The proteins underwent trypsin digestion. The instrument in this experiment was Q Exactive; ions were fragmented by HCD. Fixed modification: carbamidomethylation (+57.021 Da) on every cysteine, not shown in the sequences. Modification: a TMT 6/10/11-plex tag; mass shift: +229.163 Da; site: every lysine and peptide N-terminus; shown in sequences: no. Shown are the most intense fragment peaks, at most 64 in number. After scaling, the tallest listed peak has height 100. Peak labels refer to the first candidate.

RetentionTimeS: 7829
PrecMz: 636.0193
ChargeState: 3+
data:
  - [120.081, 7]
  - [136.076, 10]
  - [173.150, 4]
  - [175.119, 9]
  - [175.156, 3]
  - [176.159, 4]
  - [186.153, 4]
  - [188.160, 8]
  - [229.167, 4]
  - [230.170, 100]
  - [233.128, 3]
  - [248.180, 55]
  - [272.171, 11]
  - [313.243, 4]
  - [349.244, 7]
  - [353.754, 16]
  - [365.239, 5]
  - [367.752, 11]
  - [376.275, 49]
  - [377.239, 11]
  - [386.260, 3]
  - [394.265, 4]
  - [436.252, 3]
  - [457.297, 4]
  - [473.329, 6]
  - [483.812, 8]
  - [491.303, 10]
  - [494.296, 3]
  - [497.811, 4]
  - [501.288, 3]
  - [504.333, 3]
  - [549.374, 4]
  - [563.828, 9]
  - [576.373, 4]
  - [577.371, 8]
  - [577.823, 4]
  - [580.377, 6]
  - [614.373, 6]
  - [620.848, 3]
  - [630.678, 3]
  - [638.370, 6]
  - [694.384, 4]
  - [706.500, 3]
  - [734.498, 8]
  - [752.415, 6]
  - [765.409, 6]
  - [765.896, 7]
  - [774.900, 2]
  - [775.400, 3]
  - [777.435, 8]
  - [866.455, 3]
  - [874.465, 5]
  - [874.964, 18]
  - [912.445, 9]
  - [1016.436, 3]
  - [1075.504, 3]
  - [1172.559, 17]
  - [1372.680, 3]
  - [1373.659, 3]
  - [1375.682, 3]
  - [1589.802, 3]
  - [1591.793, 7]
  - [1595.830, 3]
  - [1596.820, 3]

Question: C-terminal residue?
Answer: K (lysine).

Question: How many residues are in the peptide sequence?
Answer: The peptide has 9 residues.

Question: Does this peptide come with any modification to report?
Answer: Negative.

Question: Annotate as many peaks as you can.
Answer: [(376.275, "y1 +K"), (491.303, "y2 +D"), (638.370, "y3 +F"), (752.415, "y4 +N"), (912.445, "y5 +C"), (1075.504, "y6 +Y"), (1172.559, "y7 +P"), (765.409, "y8++ +K"), (377.239, "b1 +F"), (734.498, "b2 +K"), (367.752, "b2++"), (497.811, "b4++ +PY"), (577.823, "b5++ +C"), (765.896, "b8++ +NFD"), (349.244, "a1"), (706.500, "a2"), (120.081, "immonium F"), (136.076, "immonium Y"), (230.170, "whole tag")]

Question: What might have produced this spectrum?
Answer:
#1 FKPYCNFDK (very strong, 99%)

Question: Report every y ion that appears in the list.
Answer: y1, y2, y3, y4, y5, y6, y7 and y8.

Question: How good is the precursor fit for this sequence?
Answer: Against the calculated m/z of 636.0215, the error is -3.5 ppm.

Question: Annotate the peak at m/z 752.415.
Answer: mz=752.415; ion=y4; description=the last 4 residues (NFDK), charge 1+

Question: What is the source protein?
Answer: E3 ubiquitin-protein ligase UBR4 (UBR4, Q5T4S7), residues 4638 to 4646.